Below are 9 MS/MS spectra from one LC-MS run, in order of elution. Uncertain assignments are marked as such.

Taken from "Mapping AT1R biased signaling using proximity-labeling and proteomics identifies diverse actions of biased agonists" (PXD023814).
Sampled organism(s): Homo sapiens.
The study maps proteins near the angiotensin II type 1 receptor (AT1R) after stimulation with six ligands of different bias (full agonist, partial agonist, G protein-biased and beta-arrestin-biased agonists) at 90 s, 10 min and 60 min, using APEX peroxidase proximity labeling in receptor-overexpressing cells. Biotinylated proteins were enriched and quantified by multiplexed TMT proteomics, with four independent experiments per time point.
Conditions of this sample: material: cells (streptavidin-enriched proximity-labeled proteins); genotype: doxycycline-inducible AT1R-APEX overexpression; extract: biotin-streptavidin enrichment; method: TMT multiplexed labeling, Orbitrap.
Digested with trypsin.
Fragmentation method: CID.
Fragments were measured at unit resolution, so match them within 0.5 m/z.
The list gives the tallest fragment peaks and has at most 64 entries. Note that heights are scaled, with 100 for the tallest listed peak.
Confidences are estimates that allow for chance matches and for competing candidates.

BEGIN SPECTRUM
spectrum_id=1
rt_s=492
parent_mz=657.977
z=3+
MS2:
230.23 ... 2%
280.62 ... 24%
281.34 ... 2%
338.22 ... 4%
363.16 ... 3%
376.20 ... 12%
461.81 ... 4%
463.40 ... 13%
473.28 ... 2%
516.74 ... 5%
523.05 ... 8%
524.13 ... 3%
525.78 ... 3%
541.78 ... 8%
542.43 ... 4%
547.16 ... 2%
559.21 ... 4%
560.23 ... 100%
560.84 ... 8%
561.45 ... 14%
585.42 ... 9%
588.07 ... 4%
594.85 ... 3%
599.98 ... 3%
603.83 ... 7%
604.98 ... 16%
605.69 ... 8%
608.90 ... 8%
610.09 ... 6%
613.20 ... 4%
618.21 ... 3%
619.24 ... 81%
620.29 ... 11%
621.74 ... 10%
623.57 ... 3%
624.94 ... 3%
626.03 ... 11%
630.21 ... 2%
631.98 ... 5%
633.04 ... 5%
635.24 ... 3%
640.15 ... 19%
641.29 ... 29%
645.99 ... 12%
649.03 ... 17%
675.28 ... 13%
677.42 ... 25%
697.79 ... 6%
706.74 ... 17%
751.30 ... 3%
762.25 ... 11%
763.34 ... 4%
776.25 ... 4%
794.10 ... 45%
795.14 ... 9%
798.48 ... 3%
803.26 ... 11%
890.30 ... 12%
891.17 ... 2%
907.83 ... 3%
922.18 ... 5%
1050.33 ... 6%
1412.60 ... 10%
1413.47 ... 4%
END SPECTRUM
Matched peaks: y1 +K[TMT6plex] 376.20; y2 +S 463.40; y3 +P 560.23; y3²⁺ 280.62; y4 +D 675.28; y4²⁺ 338.22; y5 +S 762.25; y6²⁺ +C[Carbamidomethyl] 461.81; y7²⁺ +C[Carbamidomethyl] 541.78; y8²⁺ +S 585.42; y10²⁺ +PS 677.42; b4 619.24; b6 +PS 803.26; b7 +S 890.30; b8 +C[Carbamidomethyl] 1050.33; b8²⁺ 525.78; b9²⁺ +C[Carbamidomethyl] 605.69; b10²⁺ +S 649.03; b11 +D 1412.60; b11²⁺ 706.74; b8-H2O²⁺ 516.74; b10-H2O²⁺ 640.15; b11-H2O²⁺ 697.79; b4 13C 620.29; y5 13C 763.34; b7 13C 891.17; b11 13C 1413.47
Peptide call: [TMT6plex]-SSSQPSSC[Carbamidomethyl]C[Carbamidomethyl]SDPSK[TMT6plex], probability 0.99

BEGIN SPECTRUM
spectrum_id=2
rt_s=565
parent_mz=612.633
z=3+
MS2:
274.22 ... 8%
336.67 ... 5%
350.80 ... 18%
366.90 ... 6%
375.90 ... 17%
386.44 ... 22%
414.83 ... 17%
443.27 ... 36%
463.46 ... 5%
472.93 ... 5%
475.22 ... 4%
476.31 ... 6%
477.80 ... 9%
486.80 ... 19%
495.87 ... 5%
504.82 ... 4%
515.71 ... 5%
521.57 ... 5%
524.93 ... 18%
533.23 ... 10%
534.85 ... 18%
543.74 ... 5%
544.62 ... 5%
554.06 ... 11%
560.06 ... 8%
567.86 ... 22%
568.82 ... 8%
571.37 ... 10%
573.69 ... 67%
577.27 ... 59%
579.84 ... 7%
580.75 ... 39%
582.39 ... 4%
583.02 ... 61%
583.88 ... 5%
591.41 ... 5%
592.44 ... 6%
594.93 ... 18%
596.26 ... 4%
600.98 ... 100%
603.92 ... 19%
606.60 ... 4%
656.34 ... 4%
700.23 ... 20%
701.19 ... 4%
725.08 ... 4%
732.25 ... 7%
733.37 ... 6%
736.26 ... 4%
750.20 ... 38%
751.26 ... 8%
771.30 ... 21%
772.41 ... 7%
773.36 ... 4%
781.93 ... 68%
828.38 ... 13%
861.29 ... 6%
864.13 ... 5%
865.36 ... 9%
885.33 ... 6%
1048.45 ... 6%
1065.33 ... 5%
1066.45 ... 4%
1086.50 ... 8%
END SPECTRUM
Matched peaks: y6 596.26; y8 +PG 750.20; y8²⁺ 375.90; y10²⁺ +SN 476.31; y11²⁺ +G 504.82; y12 +G 1065.33; y12²⁺ 533.23; b5 700.23; b5²⁺ 350.80; b6 +A 771.30; b7 +G 828.38; b7²⁺ 414.83; b8 +G 885.33; b8²⁺ 443.27; b9²⁺ +S 486.80; b10 +N 1086.50; b10²⁺ 543.74; b13²⁺ +PGA 656.34; b15²⁺ +HN 781.93; y8-H2O 732.25; b9-H2O²⁺ 477.80; b10-H2O²⁺ 534.85; b17-NH3²⁺ or b17-H2O²⁺ 865.36; b5 13C 701.19; y8 13C 751.26; b6 13C 772.41; y12 13C 1066.45
Peptide call: [TMT6plex]-GAQDVAGGSNPGAHNPSA, probability 0.99

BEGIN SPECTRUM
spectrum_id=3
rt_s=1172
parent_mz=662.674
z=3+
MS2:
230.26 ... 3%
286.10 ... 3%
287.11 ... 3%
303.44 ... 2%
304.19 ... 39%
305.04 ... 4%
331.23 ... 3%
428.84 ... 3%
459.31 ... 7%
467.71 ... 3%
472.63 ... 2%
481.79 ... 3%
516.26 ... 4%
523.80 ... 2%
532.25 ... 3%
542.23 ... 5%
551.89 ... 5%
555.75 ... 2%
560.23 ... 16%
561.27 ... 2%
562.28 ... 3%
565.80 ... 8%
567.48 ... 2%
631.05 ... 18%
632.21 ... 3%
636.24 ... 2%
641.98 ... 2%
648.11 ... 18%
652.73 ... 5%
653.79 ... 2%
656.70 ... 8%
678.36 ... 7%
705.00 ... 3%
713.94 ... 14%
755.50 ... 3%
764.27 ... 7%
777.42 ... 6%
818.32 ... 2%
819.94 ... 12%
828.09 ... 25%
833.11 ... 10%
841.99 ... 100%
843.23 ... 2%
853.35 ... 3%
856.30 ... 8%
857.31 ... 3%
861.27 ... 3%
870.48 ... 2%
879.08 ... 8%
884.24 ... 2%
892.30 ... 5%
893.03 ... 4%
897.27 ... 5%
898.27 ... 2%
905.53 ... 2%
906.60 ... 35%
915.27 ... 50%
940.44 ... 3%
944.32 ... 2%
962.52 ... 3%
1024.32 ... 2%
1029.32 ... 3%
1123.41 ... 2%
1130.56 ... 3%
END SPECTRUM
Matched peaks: no assignments
Peptide call: no reliable match

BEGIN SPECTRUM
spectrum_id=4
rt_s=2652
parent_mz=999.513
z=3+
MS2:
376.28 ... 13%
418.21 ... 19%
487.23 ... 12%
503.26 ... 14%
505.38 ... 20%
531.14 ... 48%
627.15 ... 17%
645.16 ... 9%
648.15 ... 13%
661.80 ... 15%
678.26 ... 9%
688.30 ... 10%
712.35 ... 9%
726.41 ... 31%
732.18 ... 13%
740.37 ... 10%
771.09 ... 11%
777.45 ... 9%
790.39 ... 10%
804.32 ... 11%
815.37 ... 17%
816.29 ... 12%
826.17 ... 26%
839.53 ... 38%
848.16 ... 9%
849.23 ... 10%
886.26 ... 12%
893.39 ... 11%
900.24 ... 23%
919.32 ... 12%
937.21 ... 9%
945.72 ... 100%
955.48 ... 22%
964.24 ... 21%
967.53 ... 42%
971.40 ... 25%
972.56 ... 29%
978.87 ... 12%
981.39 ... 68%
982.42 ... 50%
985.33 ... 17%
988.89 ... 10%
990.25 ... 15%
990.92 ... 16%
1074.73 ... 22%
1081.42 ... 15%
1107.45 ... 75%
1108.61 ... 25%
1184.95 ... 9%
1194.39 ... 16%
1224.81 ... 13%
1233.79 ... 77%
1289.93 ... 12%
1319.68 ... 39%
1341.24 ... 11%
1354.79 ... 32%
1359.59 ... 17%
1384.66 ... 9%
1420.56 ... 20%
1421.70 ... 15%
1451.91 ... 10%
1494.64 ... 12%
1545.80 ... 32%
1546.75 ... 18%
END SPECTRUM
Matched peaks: y4 503.26; y7 +AIQ 815.37; y9 +YE 1107.45; y11 +PD 1319.68; y13 +PE 1545.80; y21²⁺ 1184.95; y22²⁺ +P 1233.79; b2 +[TMT6plex]-ST 418.21; b3 +L 531.14; b8²⁺ 505.38; b11²⁺ +PSE 661.80; b12 +E 1451.91; b12²⁺ 726.41; b14²⁺ +PE 839.53; b23²⁺ 1354.79; b16²⁺ or y16²⁺ 945.72; y9 13C 1108.61; y13 13C 1546.75
Peptide call: [TMT6plex]-STLPPAGRPSEEPEPDYEAIQTLNR, probability 0.90

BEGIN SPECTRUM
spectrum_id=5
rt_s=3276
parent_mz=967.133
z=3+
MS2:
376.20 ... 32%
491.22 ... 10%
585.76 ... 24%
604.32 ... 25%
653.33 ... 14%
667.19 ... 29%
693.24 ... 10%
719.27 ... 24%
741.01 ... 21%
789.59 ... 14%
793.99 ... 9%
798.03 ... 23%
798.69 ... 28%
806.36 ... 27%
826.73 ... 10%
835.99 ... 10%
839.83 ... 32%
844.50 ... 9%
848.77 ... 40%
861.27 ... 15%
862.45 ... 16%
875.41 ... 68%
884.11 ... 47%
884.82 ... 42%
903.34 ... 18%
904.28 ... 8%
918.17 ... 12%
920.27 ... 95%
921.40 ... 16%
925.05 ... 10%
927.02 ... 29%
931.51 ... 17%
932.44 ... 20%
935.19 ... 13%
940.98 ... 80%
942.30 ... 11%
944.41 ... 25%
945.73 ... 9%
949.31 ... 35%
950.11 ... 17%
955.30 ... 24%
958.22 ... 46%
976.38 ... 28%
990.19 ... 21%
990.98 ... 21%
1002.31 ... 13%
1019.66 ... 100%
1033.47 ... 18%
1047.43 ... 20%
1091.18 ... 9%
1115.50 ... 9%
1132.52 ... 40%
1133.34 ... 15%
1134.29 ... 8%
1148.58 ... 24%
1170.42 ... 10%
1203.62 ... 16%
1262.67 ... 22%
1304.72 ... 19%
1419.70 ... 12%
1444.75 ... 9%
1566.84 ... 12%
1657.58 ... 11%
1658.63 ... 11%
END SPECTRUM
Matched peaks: y1 +K[TMT6plex] 376.20; y2 +D 491.22; y3 +L 604.32; y5 +SD 806.36; y6 +N 920.27; y8 +IV 1132.52; y9 +A 1203.62; y10 +T 1304.72; y10²⁺ 653.33; y11 +D 1419.70; y12 +F 1566.84; b5 861.27; b6 +N[Deamidated] 976.38; b7 +G 1033.47; b8 +H 1170.42; b8²⁺ 585.76; b9²⁺ +Y 667.19; b10²⁺ +F 741.01; b12²⁺ +DT 848.77; b13²⁺ +A 884.11; b14²⁺ +I 940.98; b16²⁺ +VN 1047.43; b17²⁺ +S 1091.18; b18²⁺ +D 1148.58; b20²⁺ +LD 1262.67; y6-NH3 903.34; y8-NH3 1115.50; y14-H2O²⁺ 925.05; b12-H2O²⁺ 839.83; b13-H2O²⁺ 875.41; y4 or a4 719.27; y7 or y16²⁺ 1019.66; y6-NH3 13C 904.28; y6 13C 921.40; y8 13C 1133.34
Peptide call: [TMT6plex]-EMEQNN[Deamidated]GHYFDTAIVNSDLDK[TMT6plex], probability 0.70; alternatively [TMT6plex]-EMEQN[Deamidated]NGHYFDTAIVNSDLDK[TMT6plex], probability 0.25
Localization is not certain.

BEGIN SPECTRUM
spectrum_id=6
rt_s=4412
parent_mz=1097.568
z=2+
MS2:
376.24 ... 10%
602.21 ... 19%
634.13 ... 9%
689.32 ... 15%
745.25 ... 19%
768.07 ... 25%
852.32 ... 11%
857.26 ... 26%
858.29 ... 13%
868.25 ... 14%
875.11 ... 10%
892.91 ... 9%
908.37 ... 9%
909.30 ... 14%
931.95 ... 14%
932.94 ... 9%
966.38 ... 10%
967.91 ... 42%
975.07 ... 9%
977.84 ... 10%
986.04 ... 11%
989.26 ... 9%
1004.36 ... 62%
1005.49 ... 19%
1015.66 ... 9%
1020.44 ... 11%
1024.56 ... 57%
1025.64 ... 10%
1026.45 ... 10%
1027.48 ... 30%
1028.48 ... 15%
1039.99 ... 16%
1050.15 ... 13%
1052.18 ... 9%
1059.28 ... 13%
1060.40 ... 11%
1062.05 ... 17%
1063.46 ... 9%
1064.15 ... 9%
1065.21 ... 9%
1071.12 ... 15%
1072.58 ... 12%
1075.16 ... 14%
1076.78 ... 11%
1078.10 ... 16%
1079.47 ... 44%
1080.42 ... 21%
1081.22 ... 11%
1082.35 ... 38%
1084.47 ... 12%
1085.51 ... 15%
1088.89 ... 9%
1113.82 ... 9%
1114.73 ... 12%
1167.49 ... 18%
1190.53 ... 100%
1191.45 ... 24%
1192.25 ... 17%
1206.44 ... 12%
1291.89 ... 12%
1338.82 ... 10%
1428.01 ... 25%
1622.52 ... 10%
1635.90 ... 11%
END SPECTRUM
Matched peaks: y9 1004.36; y10 +Y 1167.49; b6 857.26; b8 +GL 1027.48; b9 +Y 1190.53; a4 602.21; b6 13C 858.29; y9 13C 1005.49; b8 13C 1028.48; b9 13C 1191.45
Peptide call: [TMT6plex]-LDN[Deamidated]GQVGLYPANYVEAIQ, probability 0.50; alternatively another sequence or form, probability 0.50

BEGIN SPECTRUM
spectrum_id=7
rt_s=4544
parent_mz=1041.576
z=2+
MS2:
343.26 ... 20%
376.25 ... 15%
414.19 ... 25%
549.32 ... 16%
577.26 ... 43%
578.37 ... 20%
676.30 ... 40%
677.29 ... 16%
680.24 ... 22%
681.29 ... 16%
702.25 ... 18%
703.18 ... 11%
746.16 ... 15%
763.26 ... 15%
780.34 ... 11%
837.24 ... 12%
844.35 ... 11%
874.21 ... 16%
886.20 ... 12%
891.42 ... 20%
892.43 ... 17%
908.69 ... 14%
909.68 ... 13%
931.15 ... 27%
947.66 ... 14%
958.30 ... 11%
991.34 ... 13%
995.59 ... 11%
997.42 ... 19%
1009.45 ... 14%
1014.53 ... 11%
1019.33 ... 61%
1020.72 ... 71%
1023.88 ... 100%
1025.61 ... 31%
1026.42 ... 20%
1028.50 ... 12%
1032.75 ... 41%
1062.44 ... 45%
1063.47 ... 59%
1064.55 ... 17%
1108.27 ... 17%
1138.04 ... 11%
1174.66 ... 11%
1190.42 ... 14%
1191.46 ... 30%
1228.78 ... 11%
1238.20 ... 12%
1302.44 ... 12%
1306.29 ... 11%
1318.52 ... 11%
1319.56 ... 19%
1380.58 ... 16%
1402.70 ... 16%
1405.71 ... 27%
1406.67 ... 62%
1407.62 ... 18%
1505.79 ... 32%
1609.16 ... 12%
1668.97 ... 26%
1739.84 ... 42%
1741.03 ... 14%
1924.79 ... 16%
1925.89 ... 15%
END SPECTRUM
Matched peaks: y6 680.24; y9 +PWV 1062.44; y10 +Q[Deamidated] 1191.46; y11 +Q 1319.56; y12 +S 1406.67; y13 +V 1505.79; y14 +Y 1668.97; y15 +A 1739.84; b1 +[TMT6plex]-I 343.26; b2 +A 414.19; b3 +Y 577.26; b4 +V 676.30; b5 +S 763.26; b6 +Q 891.42; b7 +Q[Deamidated] 1020.72; b10 +PWV 1402.70; b6-NH3 874.21; a3 549.32; p-H2O²⁺ 1032.75; b3 13C 578.37; b4 13C 677.29; y12 13C 1407.62; y15 13C 1741.03
Peptide call: [TMT6plex]-IAYVSQQ[Deamidated]PWVFSGTLR, probability 0.70; alternatively [TMT6plex]-IAYVSQ[Deamidated]QPWVFSGTLR, probability 0.20; alternatively another sequence or form, probability 0.10

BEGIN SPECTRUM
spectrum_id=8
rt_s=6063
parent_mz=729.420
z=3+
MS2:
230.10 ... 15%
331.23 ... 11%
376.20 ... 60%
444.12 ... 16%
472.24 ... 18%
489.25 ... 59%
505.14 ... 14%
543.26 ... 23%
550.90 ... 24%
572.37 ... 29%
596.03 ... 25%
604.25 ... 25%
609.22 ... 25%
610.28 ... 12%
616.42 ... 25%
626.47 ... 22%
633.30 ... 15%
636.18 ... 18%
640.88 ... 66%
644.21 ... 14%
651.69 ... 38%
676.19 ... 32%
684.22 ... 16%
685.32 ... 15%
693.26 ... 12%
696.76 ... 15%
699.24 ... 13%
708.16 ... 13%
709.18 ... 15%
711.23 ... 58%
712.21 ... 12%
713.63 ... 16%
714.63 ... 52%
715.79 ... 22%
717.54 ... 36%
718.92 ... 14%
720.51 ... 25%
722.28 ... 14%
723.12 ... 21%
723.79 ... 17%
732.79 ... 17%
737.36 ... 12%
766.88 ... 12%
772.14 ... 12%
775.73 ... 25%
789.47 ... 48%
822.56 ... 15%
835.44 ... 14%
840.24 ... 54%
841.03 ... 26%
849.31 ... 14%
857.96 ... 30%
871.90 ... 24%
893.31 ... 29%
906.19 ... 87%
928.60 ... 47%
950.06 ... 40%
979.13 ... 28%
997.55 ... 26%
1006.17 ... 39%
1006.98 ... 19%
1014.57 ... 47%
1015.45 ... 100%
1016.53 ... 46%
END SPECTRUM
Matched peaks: y4 472.24; y5 +H 609.22; y6 +I 722.28; y7 +L 835.44; y13²⁺ 708.16; y14²⁺ +Q 772.14; y15²⁺ +T 822.56; y16²⁺ +V 871.90; y17²⁺ +L 928.60; b1 +[TMT6plex]-T 331.23; b3 +LV 543.26; b10²⁺ 640.88; b11²⁺ +A 676.19; b13²⁺ +LI 789.47; b14²⁺ +H 857.96; b16²⁺ +AI 950.06; b4-H2O 626.47; y5 13C 610.28
Peptide call: [TMT6plex]-TLVTQNSGVEALIHAILR and a sodium ion in place of a proton (+21.982 Da), position not fixed by the fragments, probability 0.90

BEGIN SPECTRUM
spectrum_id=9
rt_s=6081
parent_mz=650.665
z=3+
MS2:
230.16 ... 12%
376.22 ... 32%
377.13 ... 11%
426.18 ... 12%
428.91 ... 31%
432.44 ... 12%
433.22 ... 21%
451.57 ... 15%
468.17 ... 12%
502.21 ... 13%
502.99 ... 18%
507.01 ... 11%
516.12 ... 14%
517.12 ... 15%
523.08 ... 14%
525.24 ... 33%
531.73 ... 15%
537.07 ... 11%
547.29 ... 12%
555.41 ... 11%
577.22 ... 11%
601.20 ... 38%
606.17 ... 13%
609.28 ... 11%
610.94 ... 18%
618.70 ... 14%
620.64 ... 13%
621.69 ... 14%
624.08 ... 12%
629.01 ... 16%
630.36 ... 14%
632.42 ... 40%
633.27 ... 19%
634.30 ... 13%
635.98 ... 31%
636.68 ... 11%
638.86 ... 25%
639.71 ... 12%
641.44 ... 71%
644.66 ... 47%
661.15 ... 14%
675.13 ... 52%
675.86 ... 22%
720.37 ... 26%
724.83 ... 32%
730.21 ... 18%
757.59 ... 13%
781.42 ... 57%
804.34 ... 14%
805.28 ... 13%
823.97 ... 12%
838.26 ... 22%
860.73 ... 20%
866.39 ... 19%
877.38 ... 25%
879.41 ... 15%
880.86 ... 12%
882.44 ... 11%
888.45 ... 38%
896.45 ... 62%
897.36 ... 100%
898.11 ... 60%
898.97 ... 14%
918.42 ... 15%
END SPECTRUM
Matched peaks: y4 502.21; y5 +V 601.20; y13²⁺ 804.34; b4 720.37; b9²⁺ 675.13; b11²⁺ +VI 781.42; b12²⁺ +L 838.26; b13²⁺ +T 888.45; b10²⁺ or y12²⁺ 724.83
Peptide call: [TMT6plex]-LC[Carbamidomethyl]C[Carbamidomethyl]GLSMFEVILTR with a sodium ion in place of a proton (+21.982 Da); the site is not settled, probability 0.40; alternatively another sequence or form, probability 0.60